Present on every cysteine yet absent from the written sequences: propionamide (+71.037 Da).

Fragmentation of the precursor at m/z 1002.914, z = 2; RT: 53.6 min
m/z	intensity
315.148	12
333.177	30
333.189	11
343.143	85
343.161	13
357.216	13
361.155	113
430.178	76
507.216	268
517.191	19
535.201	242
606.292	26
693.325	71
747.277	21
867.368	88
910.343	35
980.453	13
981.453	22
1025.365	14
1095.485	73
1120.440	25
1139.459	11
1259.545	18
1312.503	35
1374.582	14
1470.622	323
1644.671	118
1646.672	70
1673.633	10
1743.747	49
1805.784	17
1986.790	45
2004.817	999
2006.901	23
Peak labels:
prec+: 2004.82
y12+: 1470.62
b4+: 535.20
y13+: 1644.67
b3+: 361.16
y7+: 867.37
b3-H2O+: 343.14
y9+: 1095.49
y6+: 693.33
y14+: 1743.75
b10+: 1312.50
b7+: 910.34
y3+: 333.18
y5+: 606.29
b9-H2O+: 1120.44
b6+: 747.28
b4-H2O+: 517.19
b8+: 1025.37
y8+: 980.45
Best candidate: CSVCPDYDLCSVCEGK, 99%
Mods: only the fixed ones | Elemental formula: C81H129N21O30S4 | Calculated mass: 2003.8097 Da | Taxon: Homo sapiens | Precursor neutral mass: 2003.813 Da | Stretches of unproven order: C1-S2, P5-D6, V12-C13, E14-K16

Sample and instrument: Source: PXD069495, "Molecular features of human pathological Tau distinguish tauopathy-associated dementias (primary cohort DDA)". The sample was obtained from Homo sapiens. The sample: material: cerebral cortex; clinical group: Alzheimer disease; extract: sarkosyl-insoluble fraction. Protease: trypsin. Analysis was carried out on timsTOF Pro.